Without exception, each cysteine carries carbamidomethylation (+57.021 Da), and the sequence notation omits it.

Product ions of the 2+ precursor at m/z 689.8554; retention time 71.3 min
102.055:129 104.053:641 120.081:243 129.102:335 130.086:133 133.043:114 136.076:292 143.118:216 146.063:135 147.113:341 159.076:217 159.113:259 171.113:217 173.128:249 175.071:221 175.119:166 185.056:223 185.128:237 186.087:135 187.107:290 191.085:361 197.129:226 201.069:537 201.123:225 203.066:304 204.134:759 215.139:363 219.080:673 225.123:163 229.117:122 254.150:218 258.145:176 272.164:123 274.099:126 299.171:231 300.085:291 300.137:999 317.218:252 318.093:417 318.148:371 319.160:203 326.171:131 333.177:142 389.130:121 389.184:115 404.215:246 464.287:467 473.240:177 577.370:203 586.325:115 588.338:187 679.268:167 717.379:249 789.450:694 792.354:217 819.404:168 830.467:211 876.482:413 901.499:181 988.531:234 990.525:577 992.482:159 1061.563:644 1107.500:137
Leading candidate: MSVANSPDIFIGK - confident, 99%
Modified residues: none
Calculated monoisotopic mass: 1377.6962 Da
Precursor error: +0.0 ppm
Explained intensity: 59%
Cleavages seen: 10 of 12
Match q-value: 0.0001
Protein's organism: Giardia intestinalis
Order taken from the database: M1-S2, P7-D8
Peak annotations:
102.055 129 ?
104.053 641 imm(M)
120.081 243 imm(F)
129.102 335 y1-H2O
130.086 133 y1-NH3
133.043 114 ?
136.076 292 ?
143.118 216 internal VA-CO
146.063 135 ?
147.113 341 y1
159.076 217 ?
159.113 259 ?
171.113 217 internal VA
173.128 249 ?
175.071 221 ?
175.119 166 ?
185.056 223 ?
185.128 237 ?
186.087 135 internal AN
187.107 290 y2-NH3
191.085 361 a2
197.129 226 ?
201.069 537 b2-H2O
201.123 225 internal DI-CO
203.066 304 ?
204.134 759 y2
215.139 363 ?
219.080 673 b2
225.123 163 ?
229.117 122 internal DI
254.150 218 ?
258.145 176 internal SVA
272.164 123 ?
274.099 126 ?
299.171 231 ?
300.085 291 ?
300.137 999 b3-H2O
317.218 252 y3
318.093 417 ?
318.148 371 b3
319.160 203 ?
326.171 131 internal PDI
333.177 142 ?
389.130 121 ?
389.184 115 b4
404.215 246 ?
464.287 467 y4
473.240 177 internal PDIF
577.370 203 y5
586.325 115 internal PDIFI
588.338 187 ?
679.268 167 ?
717.379 249 ?
789.450 694 y7
792.354 217 ?
819.404 168 ?
830.467 211 ?
876.482 413 y8
901.499 181 ?
988.531 234 ?
990.525 577 y9
992.482 159 ?
1061.563 644 y10
1107.500 137 ?

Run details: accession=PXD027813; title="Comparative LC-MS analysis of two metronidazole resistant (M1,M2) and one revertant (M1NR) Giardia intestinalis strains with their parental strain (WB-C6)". Source species: Giardia lamblia ATCC 50803. Proteins were proteolysed with trypsin. The measurements used Q Exactive Plus as the mass spectrometer and HCD for fragmentation.